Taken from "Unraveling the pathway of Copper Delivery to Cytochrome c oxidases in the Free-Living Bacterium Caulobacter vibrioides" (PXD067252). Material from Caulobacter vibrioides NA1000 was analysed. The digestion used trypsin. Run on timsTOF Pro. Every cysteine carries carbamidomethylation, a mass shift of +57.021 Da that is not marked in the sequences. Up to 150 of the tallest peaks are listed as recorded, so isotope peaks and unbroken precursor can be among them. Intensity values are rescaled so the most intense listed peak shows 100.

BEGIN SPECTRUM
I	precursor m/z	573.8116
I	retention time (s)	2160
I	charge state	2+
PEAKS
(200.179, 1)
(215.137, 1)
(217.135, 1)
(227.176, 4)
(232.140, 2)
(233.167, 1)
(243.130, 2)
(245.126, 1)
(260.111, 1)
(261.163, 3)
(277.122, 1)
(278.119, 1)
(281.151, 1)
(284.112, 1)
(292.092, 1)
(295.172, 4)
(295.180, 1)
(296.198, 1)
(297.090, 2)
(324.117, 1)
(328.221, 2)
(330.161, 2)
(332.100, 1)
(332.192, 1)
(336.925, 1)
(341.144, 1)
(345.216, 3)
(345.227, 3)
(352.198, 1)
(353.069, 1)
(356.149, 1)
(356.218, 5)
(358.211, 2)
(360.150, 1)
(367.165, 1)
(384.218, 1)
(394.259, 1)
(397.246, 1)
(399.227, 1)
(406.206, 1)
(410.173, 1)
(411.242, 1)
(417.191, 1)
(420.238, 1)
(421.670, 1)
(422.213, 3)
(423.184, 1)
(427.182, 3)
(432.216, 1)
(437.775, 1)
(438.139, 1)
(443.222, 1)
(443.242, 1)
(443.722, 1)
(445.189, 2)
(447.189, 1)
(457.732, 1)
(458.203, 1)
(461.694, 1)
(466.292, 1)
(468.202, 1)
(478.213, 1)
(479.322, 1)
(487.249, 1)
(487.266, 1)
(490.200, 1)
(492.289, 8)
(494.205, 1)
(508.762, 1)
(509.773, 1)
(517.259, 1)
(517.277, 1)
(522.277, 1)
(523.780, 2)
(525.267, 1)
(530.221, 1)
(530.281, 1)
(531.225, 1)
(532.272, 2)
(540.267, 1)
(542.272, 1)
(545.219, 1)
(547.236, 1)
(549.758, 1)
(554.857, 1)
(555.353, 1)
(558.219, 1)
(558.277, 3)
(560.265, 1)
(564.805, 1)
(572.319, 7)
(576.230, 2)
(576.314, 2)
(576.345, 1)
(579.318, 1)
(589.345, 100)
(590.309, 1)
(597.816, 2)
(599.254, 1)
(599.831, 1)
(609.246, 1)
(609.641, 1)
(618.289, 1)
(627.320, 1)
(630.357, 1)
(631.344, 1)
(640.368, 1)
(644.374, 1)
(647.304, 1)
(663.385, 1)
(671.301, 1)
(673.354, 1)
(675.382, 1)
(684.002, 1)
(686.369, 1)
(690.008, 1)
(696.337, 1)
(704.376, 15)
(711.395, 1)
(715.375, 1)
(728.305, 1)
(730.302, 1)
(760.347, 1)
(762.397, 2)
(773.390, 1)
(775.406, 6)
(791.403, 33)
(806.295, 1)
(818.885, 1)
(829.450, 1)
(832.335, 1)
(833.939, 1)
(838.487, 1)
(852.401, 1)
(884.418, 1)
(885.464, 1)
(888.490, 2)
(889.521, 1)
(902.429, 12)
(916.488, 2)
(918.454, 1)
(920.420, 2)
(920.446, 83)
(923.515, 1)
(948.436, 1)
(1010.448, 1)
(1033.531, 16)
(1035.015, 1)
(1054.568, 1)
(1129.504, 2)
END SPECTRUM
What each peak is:
232.140  y2
345.227  y3
492.289  y4
589.345  y5
295.180  y5++
704.376  y6
791.403  y7
920.446  y8
1033.531  y9
517.277  y9++
227.176  b2
356.218  b3
443.242  b4
558.277  b5
686.369  y6-H2O
773.390  y7-H2O
902.429  y8-H2O
508.762  y9-NH3++
540.267  b5-H2O
328.221  a3
530.281  a5
564.805  p-H2O++
217.135  int. PF-CO
245.126  int. PF
358.211  int. PFL
447.189  int. SDPF
Potential peptides:
* LIESDPFLGR [0.99]
Molecular formula: C52H83N13O16; Backbone bonds with an ion: 8 of 9; Protein's organism: Caulobacter vibrioides; Peptide ends: one end was not made by the enzyme; Stretches of unproven order: G9-R10